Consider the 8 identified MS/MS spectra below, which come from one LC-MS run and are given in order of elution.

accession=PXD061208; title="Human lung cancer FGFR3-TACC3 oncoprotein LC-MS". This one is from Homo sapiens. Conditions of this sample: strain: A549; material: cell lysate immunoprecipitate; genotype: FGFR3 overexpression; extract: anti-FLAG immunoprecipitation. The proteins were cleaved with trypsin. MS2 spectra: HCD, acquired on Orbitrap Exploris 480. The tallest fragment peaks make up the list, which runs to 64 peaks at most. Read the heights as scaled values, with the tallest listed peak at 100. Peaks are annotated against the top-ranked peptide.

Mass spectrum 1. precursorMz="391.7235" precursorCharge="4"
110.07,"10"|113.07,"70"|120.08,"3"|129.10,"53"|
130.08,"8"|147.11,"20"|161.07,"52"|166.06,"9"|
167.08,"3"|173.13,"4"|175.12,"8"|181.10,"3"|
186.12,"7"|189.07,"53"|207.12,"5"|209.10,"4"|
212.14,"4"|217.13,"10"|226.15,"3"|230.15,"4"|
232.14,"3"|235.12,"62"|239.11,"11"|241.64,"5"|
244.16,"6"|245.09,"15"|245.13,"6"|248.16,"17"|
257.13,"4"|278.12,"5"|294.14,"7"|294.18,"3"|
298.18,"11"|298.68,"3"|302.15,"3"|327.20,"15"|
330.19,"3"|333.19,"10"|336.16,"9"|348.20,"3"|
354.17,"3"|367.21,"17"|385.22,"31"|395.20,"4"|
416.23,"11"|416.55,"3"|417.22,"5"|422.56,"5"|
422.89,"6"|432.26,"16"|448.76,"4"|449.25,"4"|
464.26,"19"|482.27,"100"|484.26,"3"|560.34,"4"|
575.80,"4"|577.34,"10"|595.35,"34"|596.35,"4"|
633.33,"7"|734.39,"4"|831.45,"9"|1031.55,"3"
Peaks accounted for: 175.12 (y1 +R) | 232.14 (y2 +G) | 333.19 (y3 +T) | 432.26 (y4 +V) | 560.34 (y5 +K) | 734.39 (y6 +C[+71.0371]) | 831.45 (y7 +P) | 416.23 (y7(2+)) | 1031.55 (y9 +TV) | 633.33 (y11(2+) +PH) | 422.56 (y11(3+)) | 484.26 (y13(3+) +GK) | 575.80 (y10-H2O(2+)) | 110.07 (Imm-H) | 422.89 (y11(3+) isotope)
Possible identities: {"IGKPHTVPC[+71.0371]KVTGR": "90%"}
Precursor neutral mass: 1562.865 Da

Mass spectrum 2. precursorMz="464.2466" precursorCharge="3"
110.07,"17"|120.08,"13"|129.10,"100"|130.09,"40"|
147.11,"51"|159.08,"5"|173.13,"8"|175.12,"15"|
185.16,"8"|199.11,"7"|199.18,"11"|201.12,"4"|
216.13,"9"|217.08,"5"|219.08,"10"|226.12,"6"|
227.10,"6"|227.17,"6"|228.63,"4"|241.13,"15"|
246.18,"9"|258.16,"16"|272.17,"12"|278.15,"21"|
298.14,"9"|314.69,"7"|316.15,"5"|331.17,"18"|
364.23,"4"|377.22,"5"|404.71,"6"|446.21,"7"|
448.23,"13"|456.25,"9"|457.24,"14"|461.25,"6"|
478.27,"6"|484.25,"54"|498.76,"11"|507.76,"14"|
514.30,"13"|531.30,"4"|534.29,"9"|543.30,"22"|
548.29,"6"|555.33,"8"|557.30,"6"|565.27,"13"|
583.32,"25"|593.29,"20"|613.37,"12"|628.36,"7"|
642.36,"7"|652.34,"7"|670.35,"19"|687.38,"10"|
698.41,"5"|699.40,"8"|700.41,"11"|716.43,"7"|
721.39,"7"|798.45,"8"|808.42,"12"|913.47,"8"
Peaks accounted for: 147.11 (y1 +K) | 278.15 (y2 +M) | 377.22 (y3 +V) | 478.27 (y4 +T) | 593.29 (y5 +D) | 721.39 (y6 +K) | 808.42 (y7 +S) | 404.71 (y7(2+)) | 258.16 (b2 +TR) | 484.25 (b4 +PE) | 583.32 (b5 +V) | 670.35 (b6 +S) | 798.45 (b7 +K) | 913.47 (b8 +D) | 457.24 (b8(2+)) | 507.76 (b9(2+) +T) | 557.30 (b10(2+) +V) | 129.10 (y1-H2O) | 130.09 (y1-NH3) | 461.25 (y4-NH3) | 241.13 (b2-NH3) | 652.34 (b6-H2O) | 448.23 (b8-H2O(2+)) | 498.76 (b9-H2O(2+)) | 548.29 (b10-H2O(2+)) | 456.25 (a4) | 555.33 (a5) | 642.36 (a6) | 173.13 (TV-CO internal) | 199.11 (PE-CO internal) | 201.12 (TV internal) | 216.13 (SK internal) | 217.08 (DT internal) | 227.10 (PE internal) | 298.14 (EVS-H2O internal) | 316.15 (EVS internal)
Possible identities: {"TRPEVSKDTVMK": "99%"}
Mass error: -7.6 ppm; Matched intensity: 68%; Bond coverage: 9 of 11; Precursor neutral mass: 1389.718 Da

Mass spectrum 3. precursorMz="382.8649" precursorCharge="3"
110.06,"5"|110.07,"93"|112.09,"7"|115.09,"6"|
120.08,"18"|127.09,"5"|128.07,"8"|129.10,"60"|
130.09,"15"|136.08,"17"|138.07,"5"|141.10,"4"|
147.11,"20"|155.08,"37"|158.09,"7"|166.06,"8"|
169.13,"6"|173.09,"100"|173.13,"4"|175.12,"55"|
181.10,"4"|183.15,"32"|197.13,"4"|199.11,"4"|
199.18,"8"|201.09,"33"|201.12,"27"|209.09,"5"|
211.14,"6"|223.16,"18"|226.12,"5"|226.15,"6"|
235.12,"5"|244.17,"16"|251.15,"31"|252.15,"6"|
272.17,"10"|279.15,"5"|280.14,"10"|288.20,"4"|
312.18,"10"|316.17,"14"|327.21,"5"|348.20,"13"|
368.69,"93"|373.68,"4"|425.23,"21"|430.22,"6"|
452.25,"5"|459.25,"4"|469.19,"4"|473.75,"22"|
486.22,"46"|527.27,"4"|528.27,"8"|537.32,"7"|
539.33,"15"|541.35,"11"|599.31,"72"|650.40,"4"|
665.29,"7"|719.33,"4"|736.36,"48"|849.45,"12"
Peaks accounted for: 175.12 (y1 +R) | 312.18 (y2 +H) | 486.22 (y3 +C[+71.0371]) | 599.31 (y4 +L) | 736.36 (y5 +H) | 368.69 (y5(2+)) | 849.45 (y6 +L) | 425.23 (y6(2+)) | 473.75 (y7(2+) +P) | 316.17 (y7(3+)) | 201.09 (b2 +AE) | 158.09 (y1-NH3) | 469.19 (y3-NH3) | 719.33 (y5-NH3) | 173.09 (a2) | 183.15 (PL-CO internal) | 211.14 (PL internal) | 223.16 (LH-CO internal) | 251.15 (LH internal) | 348.20 (PLH internal) | 110.07 (Imm-H) | 112.09 (Imm-R-NH3)
Possible identities: {"AEPLHLC[+71.0371]HR": "90%"}
Precursor neutral mass: 1145.573 Da

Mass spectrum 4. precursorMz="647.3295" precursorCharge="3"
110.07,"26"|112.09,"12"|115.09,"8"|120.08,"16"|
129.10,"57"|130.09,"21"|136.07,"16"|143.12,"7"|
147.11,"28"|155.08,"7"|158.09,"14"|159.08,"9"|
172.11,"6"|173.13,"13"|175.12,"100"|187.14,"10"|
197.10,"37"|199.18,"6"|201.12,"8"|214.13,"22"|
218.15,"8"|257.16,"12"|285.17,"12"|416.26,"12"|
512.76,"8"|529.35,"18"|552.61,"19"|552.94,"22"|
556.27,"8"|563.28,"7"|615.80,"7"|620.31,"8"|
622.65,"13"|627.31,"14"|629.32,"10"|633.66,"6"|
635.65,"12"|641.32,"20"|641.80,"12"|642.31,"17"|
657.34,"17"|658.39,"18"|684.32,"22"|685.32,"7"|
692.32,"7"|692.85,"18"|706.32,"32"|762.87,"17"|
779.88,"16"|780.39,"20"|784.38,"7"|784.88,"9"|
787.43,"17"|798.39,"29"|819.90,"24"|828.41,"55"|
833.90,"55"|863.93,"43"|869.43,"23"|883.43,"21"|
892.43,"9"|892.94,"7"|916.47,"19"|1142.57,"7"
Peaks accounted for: 175.12 (y1 +R) | 416.26 (y4 +AAV) | 529.35 (y5 +L) | 658.39 (y6 +E) | 787.43 (y7 +E) | 916.47 (y8 +E) | 657.34 (y12(2+)) | 692.85 (y13(2+) +A) | 779.88 (y14(2+) +C[+71.0371]) | 828.41 (y15(2+) +P) | 552.61 (y15(3+)) | 863.93 (y16(2+) +A) | 214.13 (b2 +GR) | 285.17 (b3 +A) | 556.27 (b5 +PC[+71.0371]) | 627.31 (b6 +A) | 684.32 (b7 +G) | 512.76 (b10(2+) +PSR) | 641.80 (b12(2+) +EE) | 706.32 (b13(2+) +E) | 762.87 (b14(2+) +L) | 798.39 (b15(2+) +A) | 833.90 (b16(2+) +A) | 883.43 (b17(2+) +V) | 158.09 (y1-NH3) | 257.16 (y2-NH3) | 1142.57 (y10-NH3) | 620.31 (y11-NH3(2+)) | 819.90 (y15-NH3(2+)) | 197.10 (b2-NH3) | 641.32 (p-H2O(3+)) | 155.08 (GP internal) | 112.09 (Imm-R-NH3) | 552.94 (y15(3+) isotope) | 780.39 (y14(2+) isotope)
Possible identities: {"GRAPC[+71.0371]AGPSREEELAAVR": "90%"}
Precursor neutral mass: 1938.967 Da

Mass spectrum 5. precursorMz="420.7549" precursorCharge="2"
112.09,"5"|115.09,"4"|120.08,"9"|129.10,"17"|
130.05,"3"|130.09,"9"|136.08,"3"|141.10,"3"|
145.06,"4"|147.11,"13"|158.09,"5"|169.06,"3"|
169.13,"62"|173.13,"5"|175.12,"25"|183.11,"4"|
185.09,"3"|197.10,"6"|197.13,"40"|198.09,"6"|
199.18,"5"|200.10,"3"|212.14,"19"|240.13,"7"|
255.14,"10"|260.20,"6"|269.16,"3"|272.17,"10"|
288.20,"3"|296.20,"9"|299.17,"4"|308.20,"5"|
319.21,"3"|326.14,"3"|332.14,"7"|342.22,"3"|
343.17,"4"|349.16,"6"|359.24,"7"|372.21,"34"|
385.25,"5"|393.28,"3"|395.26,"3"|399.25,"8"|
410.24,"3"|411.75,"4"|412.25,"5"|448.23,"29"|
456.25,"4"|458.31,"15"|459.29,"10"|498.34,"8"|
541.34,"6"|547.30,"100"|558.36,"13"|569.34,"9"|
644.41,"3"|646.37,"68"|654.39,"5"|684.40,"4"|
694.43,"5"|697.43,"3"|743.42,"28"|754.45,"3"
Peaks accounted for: 175.12 (y1 +R) | 272.17 (y2 +P) | 385.25 (y3 +L) | 498.34 (y4 +L) | 343.17 (b3 +EGR) | 456.25 (b4 +L) | 569.34 (b5 +L) | 158.09 (y1-NH3) | 255.14 (y2-NH3) | 319.21 (y5-NH3(2+)) | 694.43 (y6-NH3) | 169.06 (b2-H2O) | 326.14 (b3-NH3) | 541.34 (a5) | 411.75 (p-H2O(2+)) | 112.09 (Imm-R-NH3)
Possible identities: {"EGRLLPR": "90%"}
Mass error: -3.0 ppm; Matched intensity: 15%; Bond coverage: 4 of 6; Precursor neutral mass: 839.495 Da

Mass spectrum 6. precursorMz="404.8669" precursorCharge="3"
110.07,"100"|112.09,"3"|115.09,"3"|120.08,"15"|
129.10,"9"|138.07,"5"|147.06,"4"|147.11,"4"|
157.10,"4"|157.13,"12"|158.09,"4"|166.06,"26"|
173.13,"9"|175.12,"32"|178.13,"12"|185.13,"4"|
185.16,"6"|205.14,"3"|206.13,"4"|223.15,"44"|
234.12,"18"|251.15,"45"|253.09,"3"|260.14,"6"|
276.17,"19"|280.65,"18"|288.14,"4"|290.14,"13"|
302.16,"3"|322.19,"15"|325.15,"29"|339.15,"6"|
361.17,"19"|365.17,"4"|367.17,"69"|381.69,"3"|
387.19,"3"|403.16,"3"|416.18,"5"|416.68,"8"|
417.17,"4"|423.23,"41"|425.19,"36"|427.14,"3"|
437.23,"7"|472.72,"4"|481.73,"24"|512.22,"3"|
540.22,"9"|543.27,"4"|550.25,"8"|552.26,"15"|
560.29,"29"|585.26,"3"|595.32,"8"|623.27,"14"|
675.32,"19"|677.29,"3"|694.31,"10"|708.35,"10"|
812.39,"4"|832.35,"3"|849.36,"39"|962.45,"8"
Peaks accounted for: 175.12 (y1 +R) | 276.17 (y2 +T) | 423.23 (y3 +F) | 560.29 (y4 +H) | 280.65 (y4(2+)) | 675.32 (y5 +D) | 849.36 (y6 +C[+71.0371]) | 425.19 (y6(2+)) | 962.45 (y7 +I) | 481.73 (y7(2+)) | 550.25 (y8(2+) +H) | 367.17 (y8(3+)) | 251.15 (b2 +LH) | 158.09 (y1-NH3) | 543.27 (y4-NH3) | 832.35 (y6-NH3) | 416.18 (y6-H2O(2+)) | 472.72 (y7-H2O(2+)) | 223.15 (a2) | 253.09 (DH internal) | 260.14 (IC[+71.0371]-CO internal) | 288.14 (IC[+71.0371] internal) | 403.16 (IC[+71.0371]D internal) | 427.14 (C[+71.0371]DH internal) | 540.22 (HIC[+71.0371]D internal) | 110.07 (Imm-H) | 112.09 (Imm-R-NH3) | 120.08 (Imm-F)
Possible identities: {"LHIC[+71.0371]DHFTR": "90%"}
Precursor neutral mass: 1211.579 Da

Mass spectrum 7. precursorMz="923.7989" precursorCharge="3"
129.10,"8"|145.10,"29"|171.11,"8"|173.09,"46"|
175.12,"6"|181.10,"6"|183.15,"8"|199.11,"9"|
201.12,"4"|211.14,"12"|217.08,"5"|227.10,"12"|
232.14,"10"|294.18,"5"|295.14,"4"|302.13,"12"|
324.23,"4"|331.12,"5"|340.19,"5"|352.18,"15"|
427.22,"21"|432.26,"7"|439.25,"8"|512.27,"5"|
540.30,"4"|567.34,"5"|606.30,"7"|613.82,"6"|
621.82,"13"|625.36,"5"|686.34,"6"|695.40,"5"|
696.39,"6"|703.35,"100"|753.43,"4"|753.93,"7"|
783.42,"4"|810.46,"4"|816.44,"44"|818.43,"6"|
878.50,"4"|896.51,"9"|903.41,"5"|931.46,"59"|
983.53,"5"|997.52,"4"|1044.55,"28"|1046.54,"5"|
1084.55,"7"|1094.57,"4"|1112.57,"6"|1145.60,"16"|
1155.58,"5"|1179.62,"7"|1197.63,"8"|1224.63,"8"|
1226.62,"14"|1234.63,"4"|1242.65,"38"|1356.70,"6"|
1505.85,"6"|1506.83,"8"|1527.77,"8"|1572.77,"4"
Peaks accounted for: 175.12 (y1 +R) | 232.14 (y2 +G) | 432.26 (y4 +SI) | 606.30 (y5 +C[+71.0371]) | 703.35 (y6 +P) | 352.18 (y6(2+)) | 816.44 (y7 +L) | 931.46 (y8 +D) | 1044.55 (y9 +L) | 1145.60 (y10 +T) | 1242.65 (y11 +P) | 621.82 (y11(2+)) | 1356.70 (y12 +N) | 1572.77 (y14 +SE) | 1234.63 (y22(2+)) | 173.09 (b2 +TA) | 302.13 (b3 +E) | 512.27 (b5 +PL) | 625.36 (b6 +L) | 997.52 (b9 +DKE) | 1084.55 (b10 +S) | 1197.63 (b11 +I) | 295.14 (y5-NH3(2+)) | 1179.62 (b11-H2O) | 145.10 (a2) | 171.11 (IG internal) | 181.10 (PT-H2O internal) | 183.15 (PL-CO internal) | 199.11 (PT internal) | 201.12 (SI internal) | 211.14 (PL internal) | 217.08 (ES internal) | 227.10 (EP internal) | 324.23 (PLL internal) | 331.12 (SEN internal) | 340.19 (EPL internal) | 427.22 (PTLD internal) | 439.25 (PLLD internal) | 540.30 (PTLDL internal) | 696.39 (PLLDKE internal)
Possible identities: {"TAEPLLDKESISENPTLDLPC[+71.0371]SIGR": "90%"}
Precursor neutral mass: 2768.375 Da

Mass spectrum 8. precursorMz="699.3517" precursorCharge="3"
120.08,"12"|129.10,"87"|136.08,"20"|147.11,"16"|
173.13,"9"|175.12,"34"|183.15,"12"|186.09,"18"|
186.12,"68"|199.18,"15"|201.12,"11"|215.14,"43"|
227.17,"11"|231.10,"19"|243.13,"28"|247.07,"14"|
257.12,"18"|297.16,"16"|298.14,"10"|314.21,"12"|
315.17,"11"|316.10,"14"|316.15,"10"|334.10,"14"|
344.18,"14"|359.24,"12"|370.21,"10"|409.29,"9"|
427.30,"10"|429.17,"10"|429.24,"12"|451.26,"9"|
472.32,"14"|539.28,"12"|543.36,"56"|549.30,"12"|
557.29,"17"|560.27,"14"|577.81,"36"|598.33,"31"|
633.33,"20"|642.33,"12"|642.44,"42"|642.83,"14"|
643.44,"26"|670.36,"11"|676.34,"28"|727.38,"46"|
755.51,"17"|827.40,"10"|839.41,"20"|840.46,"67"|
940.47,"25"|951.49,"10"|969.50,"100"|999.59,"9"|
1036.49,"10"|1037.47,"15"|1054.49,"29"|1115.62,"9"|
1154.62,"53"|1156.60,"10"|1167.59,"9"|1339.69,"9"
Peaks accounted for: 147.11 (y1 +K) | 676.34 (y5) | 839.41 (y6 +Y) | 1054.49 (y8 +NT) | 1167.59 (y9 +I) | 247.07 (b2 +MD) | 334.10 (b3 +S) | 560.27 (b5 +LL) | 1156.60 (b11) | 129.10 (y1-H2O) | 1036.49 (y8-H2O) | 1037.47 (y8-NH3) | 316.10 (b3-H2O) | 136.08 (Imm-Y)
Possible identities: {"MDSLLIAGQINTYC[+71.0371]QNIK": "90%"}
Precursor neutral mass: 2095.033 Da
Probably mixed in: KGKLPIVNEDDELVAIIAR (3+), giving 175.12 (y1) | 186.12 (b2) | 359.24 (y3) | 427.30 (b4) | 472.32 (y4) | 543.36 (y5) | 755.51 (y7)